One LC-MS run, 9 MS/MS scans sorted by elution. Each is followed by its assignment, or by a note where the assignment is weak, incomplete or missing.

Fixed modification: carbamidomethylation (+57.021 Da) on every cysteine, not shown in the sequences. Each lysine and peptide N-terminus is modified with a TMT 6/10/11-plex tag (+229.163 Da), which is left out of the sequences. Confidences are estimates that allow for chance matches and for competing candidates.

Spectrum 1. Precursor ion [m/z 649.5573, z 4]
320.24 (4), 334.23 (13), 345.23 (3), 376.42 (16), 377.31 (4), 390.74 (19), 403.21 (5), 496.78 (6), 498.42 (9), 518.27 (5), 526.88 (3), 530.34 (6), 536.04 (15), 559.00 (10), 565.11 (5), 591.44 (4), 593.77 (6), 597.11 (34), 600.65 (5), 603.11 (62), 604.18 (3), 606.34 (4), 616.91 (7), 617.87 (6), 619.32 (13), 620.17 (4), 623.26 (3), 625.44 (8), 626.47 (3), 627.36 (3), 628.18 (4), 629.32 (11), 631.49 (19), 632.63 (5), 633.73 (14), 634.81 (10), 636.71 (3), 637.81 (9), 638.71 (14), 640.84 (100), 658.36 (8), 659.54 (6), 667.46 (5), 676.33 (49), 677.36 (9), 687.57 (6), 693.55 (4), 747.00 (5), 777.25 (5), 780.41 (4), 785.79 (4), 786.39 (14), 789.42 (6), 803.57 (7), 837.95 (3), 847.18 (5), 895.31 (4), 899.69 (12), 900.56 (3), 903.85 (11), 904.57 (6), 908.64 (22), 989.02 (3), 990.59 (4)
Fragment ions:
| m/z | ion |
|---|---|
| 334.23 | b4++ |
| 345.23 | b1 |
| 390.74 | b5++ |
| 403.21 | y3 |
| 498.42 | b11+++ |
| 518.27 | y4 |
| 530.34 | b3 |
| 603.11 | b14+++ |
| 616.91 | y11++ |
| 619.32 | y5 |
| 620.17 | y5 isotope |
| 638.71 | b9++ |
| 640.84 | b15+++ |
| 658.36 | y6-H2O |
| 667.46 | b4 |
| 676.33 | y6 |
| 677.36 | y6 isotope |
| 747.00 | b11++ |
| 780.41 | b5 |
| 789.42 | y7 |
| 803.57 | b12++ |
| 903.85 | b14++ |
| 908.64 | y16++ |
| 989.02 | b16++ |
| 990.59 | y9 |
Matches:
  N(deam)GQHLPDM(ox)HSELSNLGTDNNR (95%)
Molecular formula: C102[13C]4H168N33[15N]O40S
Share of listed intensity explained: 58%

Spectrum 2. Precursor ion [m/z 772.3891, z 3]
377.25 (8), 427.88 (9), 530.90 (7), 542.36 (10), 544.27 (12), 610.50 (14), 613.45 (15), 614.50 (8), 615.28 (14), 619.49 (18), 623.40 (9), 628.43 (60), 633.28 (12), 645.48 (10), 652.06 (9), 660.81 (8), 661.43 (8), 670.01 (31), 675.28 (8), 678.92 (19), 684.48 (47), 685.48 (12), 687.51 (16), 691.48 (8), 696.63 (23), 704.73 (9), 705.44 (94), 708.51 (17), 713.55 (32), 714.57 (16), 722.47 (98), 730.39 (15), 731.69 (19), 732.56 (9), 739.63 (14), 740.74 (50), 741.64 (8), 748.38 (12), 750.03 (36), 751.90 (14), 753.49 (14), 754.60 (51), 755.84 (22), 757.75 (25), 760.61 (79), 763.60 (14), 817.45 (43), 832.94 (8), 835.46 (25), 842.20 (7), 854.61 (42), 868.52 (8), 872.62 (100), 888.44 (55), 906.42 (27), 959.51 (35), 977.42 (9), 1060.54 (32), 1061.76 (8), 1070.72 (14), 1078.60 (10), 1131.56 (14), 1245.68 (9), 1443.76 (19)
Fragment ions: no ion series assigned
Matches: no peptide assigned

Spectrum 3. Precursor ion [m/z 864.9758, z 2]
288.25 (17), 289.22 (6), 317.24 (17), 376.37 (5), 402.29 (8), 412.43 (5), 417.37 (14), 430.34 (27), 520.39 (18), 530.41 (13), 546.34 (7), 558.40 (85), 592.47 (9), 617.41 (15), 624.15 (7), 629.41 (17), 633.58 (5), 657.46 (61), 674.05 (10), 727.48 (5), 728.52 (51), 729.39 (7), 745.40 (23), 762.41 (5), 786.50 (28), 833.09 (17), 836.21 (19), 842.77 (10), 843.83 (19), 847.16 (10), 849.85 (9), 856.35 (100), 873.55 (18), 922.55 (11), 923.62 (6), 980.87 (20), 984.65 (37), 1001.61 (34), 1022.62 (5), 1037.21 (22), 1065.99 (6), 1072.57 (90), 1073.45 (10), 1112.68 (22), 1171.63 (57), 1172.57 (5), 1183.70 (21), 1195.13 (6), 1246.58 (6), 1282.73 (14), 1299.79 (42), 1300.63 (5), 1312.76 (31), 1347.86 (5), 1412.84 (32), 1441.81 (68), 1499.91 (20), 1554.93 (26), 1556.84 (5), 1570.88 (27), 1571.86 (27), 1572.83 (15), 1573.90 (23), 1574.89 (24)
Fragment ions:
| m/z | ion |
|---|---|
| 288.25 | y2 |
| 317.24 | b1 |
| 402.29 | a2 |
| 412.43 | b2-H2O |
| 417.37 | y3 |
| 430.34 | b2 |
| 530.41 | a3 |
| 546.34 | y4 |
| 558.40 | b3 |
| 617.41 | y5 |
| 629.41 | a4 |
| 657.46 | b4 |
| 727.48 | y6-H2O |
| 728.52 | b5 |
| 729.39 | b5 isotope |
| 745.40 | y6 |
| 856.35 | precursor-H2O++ |
| 873.55 | y7 |
| 984.65 | b7 |
| 1001.61 | y8 |
| 1072.57 | y9 |
| 1073.45 | y9 isotope |
| 1112.68 | b8 |
| 1171.63 | y10 |
| 1172.57 | y10 isotope |
| 1183.70 | b9 |
| 1282.73 | y11-NH3 |
| 1299.79 | y11 |
| 1300.63 | y11 isotope |
| 1312.76 | b10 |
| 1412.84 | y12 |
| 1441.81 | b11 |
| 1554.93 | b12 |
Matches:
  SLQVAQQQAEELR (99%)
Molecular formula: C70[13C]4H126N21[15N]O25
Share of listed intensity explained: 71%

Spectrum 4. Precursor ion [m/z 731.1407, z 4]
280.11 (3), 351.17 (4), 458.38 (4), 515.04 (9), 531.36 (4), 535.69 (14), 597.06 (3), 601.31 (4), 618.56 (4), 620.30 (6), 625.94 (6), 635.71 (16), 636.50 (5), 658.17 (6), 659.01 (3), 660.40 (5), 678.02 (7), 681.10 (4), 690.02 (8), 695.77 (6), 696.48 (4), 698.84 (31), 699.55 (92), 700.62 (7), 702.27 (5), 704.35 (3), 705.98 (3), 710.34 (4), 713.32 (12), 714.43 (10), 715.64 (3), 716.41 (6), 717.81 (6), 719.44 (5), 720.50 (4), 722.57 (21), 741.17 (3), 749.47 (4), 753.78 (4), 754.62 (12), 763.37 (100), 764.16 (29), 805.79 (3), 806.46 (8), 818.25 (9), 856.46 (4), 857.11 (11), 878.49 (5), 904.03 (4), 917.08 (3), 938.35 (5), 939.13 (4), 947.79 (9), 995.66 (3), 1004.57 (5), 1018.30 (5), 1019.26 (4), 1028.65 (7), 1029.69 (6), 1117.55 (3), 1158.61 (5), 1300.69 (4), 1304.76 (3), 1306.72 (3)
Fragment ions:
| m/z | ion |
|---|---|
| 515.04 | y9++ |
| 531.36 | y4 |
| 635.71 | b8++ |
| 660.40 | y5 |
| 690.02 | y13-H2O++ |
| 698.84 | y13++ |
| 713.32 | y6-H2O |
| 749.47 | y14++ |
| 763.37 | b11++ |
| 818.25 | y7 |
| 995.66 | b16++ |
Matches:
  KAPAGQEEPGTPPSSPLSAEQLDR isolated at M+1 (60%)
  KAPAGQ(deam)EEPGTPPSSPLSAEQLDR (25%)
  something unlisted (15%)
The 1 Da shift has two readings: isotope or deamidation.

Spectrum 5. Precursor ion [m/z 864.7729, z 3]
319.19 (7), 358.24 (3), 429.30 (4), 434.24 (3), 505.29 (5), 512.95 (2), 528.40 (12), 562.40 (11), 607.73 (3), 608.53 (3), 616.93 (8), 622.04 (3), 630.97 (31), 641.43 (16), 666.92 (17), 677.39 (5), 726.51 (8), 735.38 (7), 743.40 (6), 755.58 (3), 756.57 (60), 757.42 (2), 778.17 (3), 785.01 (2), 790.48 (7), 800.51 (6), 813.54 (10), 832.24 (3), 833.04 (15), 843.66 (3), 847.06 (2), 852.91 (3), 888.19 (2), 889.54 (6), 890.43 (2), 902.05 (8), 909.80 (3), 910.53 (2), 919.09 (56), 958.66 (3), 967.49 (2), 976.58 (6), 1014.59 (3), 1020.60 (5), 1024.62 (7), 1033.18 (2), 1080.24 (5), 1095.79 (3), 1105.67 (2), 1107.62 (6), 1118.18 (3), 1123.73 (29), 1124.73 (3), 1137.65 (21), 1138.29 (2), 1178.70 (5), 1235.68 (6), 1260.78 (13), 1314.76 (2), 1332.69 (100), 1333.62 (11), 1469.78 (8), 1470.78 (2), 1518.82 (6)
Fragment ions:
| m/z | ion |
|---|---|
| 319.19 | y3 |
| 358.24 | b1 |
| 429.30 | b2 |
| 434.24 | y4 |
| 528.40 | b3 |
| 562.40 | b9++ |
| 630.97 | b10++ |
| 641.43 | b4 |
| 666.92 | y13++ |
| 677.39 | y6 |
| 735.38 | y14++ |
| 743.40 | b13++ |
| 756.57 | b5 |
| 757.42 | b5 isotope |
| 785.01 | y15++ |
| 790.48 | y7 |
| 813.54 | b6 |
| 833.04 | y16-H2O++ |
| 889.54 | y8 |
| 902.05 | b16++ |
| 919.09 | y18++ |
| 958.66 | b17++ |
| 976.58 | y19++ |
| 1020.60 | y9 |
| 1024.62 | b8 |
| 1033.18 | y20++ |
| 1080.24 | b19++ |
| 1105.67 | b9-H2O |
| 1107.62 | y10 |
| 1118.18 | y22++ |
| 1123.73 | b9 |
| 1124.73 | b9 isotope |
| 1137.65 | b20++ |
| 1178.70 | y11 |
| 1235.68 | y12 |
| 1260.78 | b10 |
| 1332.69 | y13 |
| 1333.62 | y13 isotope |
| 1469.78 | y14 |
| 1470.78 | y14 isotope |
Matches:
  QAVIN(deam)GPNVHPGASMVINEDGSR (99%)
Molecular formula: C106[13C]4H179N32[15N]O37S
Share of listed intensity explained: 87%

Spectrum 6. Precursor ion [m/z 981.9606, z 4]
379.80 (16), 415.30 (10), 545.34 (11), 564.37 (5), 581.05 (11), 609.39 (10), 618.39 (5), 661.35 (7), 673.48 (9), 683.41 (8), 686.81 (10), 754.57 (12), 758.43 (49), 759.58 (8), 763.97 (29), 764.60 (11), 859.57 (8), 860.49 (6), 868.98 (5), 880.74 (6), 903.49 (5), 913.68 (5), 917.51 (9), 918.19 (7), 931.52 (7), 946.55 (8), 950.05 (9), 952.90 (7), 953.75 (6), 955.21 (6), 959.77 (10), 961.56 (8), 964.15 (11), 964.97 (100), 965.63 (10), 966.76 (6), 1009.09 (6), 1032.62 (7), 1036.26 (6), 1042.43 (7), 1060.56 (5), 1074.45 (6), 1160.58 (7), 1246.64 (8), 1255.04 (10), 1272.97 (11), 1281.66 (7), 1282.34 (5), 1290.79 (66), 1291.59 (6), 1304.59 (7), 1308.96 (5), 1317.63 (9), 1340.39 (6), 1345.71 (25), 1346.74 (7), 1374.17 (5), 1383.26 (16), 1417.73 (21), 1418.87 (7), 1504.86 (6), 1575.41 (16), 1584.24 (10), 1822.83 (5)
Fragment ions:
| m/z | ion |
|---|---|
| 379.80 | y6++ |
| 415.30 | b2 |
| 545.34 | b9++ |
| 564.37 | y4 |
| 581.05 | b10++ |
| 609.39 | b11++ |
| 661.35 | y5 |
| 673.48 | b12++ |
| 683.41 | b5 |
| 754.57 | b6 |
| 758.43 | y6 |
| 759.58 | y6 isotope |
| 859.57 | y7 |
| 917.51 | b7 |
| 946.55 | y8 |
| 965.63 | b18-H2O++ |
| 1009.09 | b19-H2O++ |
| 1032.62 | b8 |
| 1060.56 | y9 |
| 1074.45 | b20-H2O++ |
| 1160.58 | b10 |
| 1246.64 | y11 |
| 1255.04 | b24++ |
| 1281.66 | y25-H2O++ |
| 1290.79 | y25++ |
| 1304.59 | b25++ |
| 1317.63 | y12 |
| 1340.39 | b26++ |
| 1345.71 | b12 |
| 1346.74 | b12 isotope |
| 1374.17 | y27-H2O++ |
| 1383.26 | y27++ |
| 1504.86 | y30++ |
| 1575.41 | b31-H2O++ |
| 1584.24 | b31++ |
Matches:
  GQPGNAYDGAGQPSAAYLSMSQGAVAN(deam)ANSTPPPYER (75%)
  GQPGNAYDGAGQPSAAYLSMSQGAVANAN(deam)STPPPYER (10%)
  something unlisted (15%)
Too few site-determining ions to place the modification firmly.

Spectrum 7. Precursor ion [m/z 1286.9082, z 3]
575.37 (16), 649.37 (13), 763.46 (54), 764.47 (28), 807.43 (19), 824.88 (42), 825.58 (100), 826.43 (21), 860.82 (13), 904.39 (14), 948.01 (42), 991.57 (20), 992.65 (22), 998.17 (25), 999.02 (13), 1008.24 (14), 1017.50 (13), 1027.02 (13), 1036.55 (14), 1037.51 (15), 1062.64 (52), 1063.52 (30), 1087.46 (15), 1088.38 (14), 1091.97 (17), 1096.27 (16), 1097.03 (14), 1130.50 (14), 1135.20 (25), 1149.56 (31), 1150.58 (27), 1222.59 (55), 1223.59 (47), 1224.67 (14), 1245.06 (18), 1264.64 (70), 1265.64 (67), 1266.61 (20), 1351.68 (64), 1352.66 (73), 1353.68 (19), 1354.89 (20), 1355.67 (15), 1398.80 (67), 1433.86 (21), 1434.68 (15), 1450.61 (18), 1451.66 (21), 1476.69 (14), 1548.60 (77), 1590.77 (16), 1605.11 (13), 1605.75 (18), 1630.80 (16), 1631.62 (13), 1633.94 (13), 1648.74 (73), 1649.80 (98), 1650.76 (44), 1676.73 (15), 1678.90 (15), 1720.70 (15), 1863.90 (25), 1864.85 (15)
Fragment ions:
| m/z | ion |
|---|---|
| 575.37 | y5 |
| 649.37 | b4 |
| 763.46 | b5 |
| 764.47 | b5 isotope |
| 807.43 | y7 |
| 824.88 | y15++ |
| 904.39 | y17++ or y8-H2O |
| 991.57 | b7 |
| 998.17 | y19++ |
| 1036.55 | y9 |
| 1062.64 | b8 |
| 1063.52 | b8 isotope |
| 1096.27 | b19-H2O++ |
| 1149.56 | b9 |
| 1150.58 | b9 isotope |
| 1222.59 | y11 |
| 1223.59 | y11 isotope |
| 1264.64 | b10 |
| 1265.64 | b10 isotope |
| 1351.68 | y12 |
| 1354.89 | y25++ |
| 1433.86 | y27++ |
| 1450.61 | y13 |
| 1605.11 | y30++ |
| 1630.80 | y15-H2O |
| 1631.62 | y15-H2O isotope |
| 1648.74 | y15 |
| 1676.73 | b14 |
Matches:
  NSAFNPMASDPNNSWTSSAPTVEGENDTMSNAQR isolated at M+2 (95%)
Molecular formula: C155[13C]4H243N46[15N]O61S2
Share of listed intensity explained: 48%

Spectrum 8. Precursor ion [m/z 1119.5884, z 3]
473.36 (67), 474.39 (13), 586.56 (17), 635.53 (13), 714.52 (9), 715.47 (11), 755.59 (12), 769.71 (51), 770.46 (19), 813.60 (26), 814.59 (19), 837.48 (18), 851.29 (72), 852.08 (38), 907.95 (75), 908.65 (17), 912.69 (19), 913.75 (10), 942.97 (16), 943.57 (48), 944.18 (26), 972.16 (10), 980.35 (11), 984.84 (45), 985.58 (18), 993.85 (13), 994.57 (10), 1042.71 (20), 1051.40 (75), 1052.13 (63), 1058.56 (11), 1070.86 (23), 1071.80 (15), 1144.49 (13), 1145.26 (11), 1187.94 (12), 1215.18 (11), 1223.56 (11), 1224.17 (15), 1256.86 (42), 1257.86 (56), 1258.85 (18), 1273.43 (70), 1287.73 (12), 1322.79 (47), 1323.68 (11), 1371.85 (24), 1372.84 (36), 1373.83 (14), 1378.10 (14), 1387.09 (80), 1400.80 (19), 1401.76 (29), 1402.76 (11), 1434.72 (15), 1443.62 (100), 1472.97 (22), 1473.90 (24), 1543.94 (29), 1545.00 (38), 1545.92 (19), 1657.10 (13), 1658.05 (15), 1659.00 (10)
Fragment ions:
| m/z | ion |
|---|---|
| 473.36 | y2 |
| 474.39 | y2 isotope |
| 586.56 | y3 |
| 714.52 | y4 |
| 769.71 | b12++ |
| 813.60 | y5 |
| 851.29 | b13++ |
| 907.95 | b14++ |
| 912.69 | y6 |
| 913.75 | y6 isotope |
| 942.97 | b15++ |
| 993.85 | b16++ |
| 1051.40 | b17++ |
| 1058.56 | b8 |
| 1070.86 | y8 or b18-H2O++ |
| 1144.49 | b19++ |
| 1187.94 | b20++ |
| 1223.56 | b21++ |
| 1256.86 | y10 |
| 1287.73 | b10 |
| 1371.85 | y11 |
| 1400.80 | b11 |
| 1472.97 | y12 |
| 1473.90 | y12 isotope |
| 1543.94 | y13 |
| 1657.10 | y14 |
| 1658.05 | y14 isotope |
Matches:
  TGASYYGEQTLHYIATN(deam)GESAVVQLPK (90%)
Molecular formula: C145[13C]8H236N34[15N]2O48
Share of listed intensity explained: 42%

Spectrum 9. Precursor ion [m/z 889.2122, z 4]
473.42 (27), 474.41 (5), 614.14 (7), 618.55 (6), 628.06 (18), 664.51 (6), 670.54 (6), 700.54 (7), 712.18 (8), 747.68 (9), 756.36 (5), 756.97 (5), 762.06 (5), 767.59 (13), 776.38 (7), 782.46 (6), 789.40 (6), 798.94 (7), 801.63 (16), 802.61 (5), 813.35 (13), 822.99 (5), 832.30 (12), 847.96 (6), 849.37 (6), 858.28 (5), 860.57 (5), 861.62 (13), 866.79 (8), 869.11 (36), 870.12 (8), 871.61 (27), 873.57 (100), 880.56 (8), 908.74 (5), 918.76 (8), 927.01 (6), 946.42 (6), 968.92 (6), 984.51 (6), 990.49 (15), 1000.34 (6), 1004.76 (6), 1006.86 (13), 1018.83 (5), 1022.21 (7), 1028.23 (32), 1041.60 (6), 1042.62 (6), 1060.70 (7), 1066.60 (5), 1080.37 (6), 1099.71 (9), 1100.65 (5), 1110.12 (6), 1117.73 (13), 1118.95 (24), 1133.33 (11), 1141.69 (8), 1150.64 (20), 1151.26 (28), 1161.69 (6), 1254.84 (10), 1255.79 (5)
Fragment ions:
| m/z | ion |
|---|---|
| 473.42 | y2 |
| 474.41 | y2 isotope |
| 618.55 | b3 |
| 628.06 | b9++ |
| 700.54 | y4 |
| 767.59 | y17+++ |
| 801.63 | y5 |
| 802.61 | y5 isotope |
| 813.35 | y18+++ or b12++ |
| 832.30 | b19+++ |
| 860.57 | b5 |
| 908.74 | y13++ |
| 918.76 | b21+++ |
| 990.49 | b23+++ |
| 1000.34 | b15++ |
| 1004.76 | b7 |
| 1028.23 | b24+++ |
| 1060.70 | y7 |
| 1080.37 | b16++ |
| 1099.71 | b8-H2O |
| 1117.73 | b8 |
| 1141.69 | y17-H2O++ |
| 1150.64 | y17++ |
| 1161.69 | y8 |
| 1254.84 | b9 |
| 1255.79 | b9 isotope |
Matches:
  QLFLEGSLHPCNILM(ox)CPHTCVTNLPK (99%)
Molecular formula: C150[13C]8H255N39[15N]2O43S4
Share of listed intensity explained: 39%

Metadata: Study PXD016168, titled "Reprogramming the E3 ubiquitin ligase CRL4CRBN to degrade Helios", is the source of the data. The sample was prepared from Homo sapiens. The sample: run type: fraction series; strain: Jurkat; material: cells; health: T-cell acute lymphoblastic leukemia cell line; time: 4 hours; tmt channels: vehicle (DMSO) x3, ALV1 1 µM, ALV2 1 µM; fraction: 19. The peptides result from digestion with trypsin. Note that the data were acquired on Orbitrap Fusion Lumos with CID fragmentation. The fragment scans are low resolution (about ±0.5 m/z).